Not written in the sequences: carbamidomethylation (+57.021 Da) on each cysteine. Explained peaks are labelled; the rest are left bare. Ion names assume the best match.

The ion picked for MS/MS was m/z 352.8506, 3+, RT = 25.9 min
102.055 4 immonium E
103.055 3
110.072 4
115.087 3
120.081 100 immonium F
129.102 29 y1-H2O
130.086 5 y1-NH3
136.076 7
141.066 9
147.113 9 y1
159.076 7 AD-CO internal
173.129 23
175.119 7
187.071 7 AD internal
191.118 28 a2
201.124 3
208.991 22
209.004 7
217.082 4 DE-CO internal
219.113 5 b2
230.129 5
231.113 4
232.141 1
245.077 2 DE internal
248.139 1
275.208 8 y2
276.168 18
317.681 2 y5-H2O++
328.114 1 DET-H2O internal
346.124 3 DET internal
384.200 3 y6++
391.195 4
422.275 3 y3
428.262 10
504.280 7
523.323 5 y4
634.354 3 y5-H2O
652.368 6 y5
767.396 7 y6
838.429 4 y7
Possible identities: {"AFADETFKK": 0.99}
PTMs: none | Elemental formula: C49H73N11O15 | Explained intensity: 64% | Cleavages seen: 7 of 8 | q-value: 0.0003 | Residues whose order the peaks leave open: A1-F2

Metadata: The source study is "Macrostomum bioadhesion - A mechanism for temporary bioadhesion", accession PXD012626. The sample is from Macrostomum lignano. Experimental condition: strain: DV1; material: tail tissue; extract: deglycosylated. The digest was prepared with trypsin. MS/MS on Q Exactive, fragmentation by HCD.